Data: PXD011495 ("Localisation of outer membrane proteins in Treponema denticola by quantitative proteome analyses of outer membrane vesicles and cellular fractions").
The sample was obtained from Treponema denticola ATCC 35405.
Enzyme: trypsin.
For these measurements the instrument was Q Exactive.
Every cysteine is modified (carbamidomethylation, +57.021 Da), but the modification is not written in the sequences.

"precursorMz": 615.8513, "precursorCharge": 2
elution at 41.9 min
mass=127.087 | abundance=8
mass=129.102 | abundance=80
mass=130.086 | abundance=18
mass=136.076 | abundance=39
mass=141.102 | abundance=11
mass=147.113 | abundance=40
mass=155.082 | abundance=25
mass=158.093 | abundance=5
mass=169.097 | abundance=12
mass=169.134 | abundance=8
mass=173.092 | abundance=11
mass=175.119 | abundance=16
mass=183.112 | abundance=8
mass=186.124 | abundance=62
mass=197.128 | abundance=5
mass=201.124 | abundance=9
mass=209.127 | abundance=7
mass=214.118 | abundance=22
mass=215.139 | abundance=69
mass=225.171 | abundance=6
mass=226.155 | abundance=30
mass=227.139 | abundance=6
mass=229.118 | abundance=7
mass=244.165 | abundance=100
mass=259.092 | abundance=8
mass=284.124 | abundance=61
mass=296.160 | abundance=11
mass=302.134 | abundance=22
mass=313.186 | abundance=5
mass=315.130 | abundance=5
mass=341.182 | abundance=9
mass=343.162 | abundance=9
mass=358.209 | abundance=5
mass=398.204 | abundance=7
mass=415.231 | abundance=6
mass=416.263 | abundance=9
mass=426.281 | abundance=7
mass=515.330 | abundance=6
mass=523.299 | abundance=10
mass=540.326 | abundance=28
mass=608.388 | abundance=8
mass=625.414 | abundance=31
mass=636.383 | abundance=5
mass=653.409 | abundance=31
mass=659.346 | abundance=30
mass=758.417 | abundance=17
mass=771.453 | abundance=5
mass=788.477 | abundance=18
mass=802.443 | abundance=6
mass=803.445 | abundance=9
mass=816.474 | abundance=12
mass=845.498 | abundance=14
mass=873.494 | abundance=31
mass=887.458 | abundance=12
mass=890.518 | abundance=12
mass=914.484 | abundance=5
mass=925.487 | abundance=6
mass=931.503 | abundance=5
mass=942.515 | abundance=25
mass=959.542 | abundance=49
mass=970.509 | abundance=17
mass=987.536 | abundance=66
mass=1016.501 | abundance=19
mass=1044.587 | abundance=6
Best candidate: RLGVNIYGNPK
Confidence: near certain, 99%
Lower-ranked matches: nothing close
Share of listed intensity explained: 54%; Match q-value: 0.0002; Protein match: Small ribosomal subunit protein uS4 (rpsD, Q73LC2); Stretches of unproven order: R1-V4
Peak identities:
129.10 → y1-H2O+
130.09 → y1-NH3+
136.08 → imm(Y)
147.11 → y1+
226.16 → y2-H2O+
227.14 → y2-NH3+
244.17 → y2+
341.18 → y3-NH3+
358.21 → y3+
398.20 → y4-NH3+
415.23 → y4+
426.28 → b4+
523.30 → b5-NH3+
540.33 → b5+
625.41 → a6+
636.38 → b6-NH3+
653.41 → b6+
788.48 → a7+
816.47 → b7+
845.50 → a8+
873.49 → b8+
887.46 → y8-NH3+
959.54 → a9+
970.51 → b9-NH3+
987.54 → b9+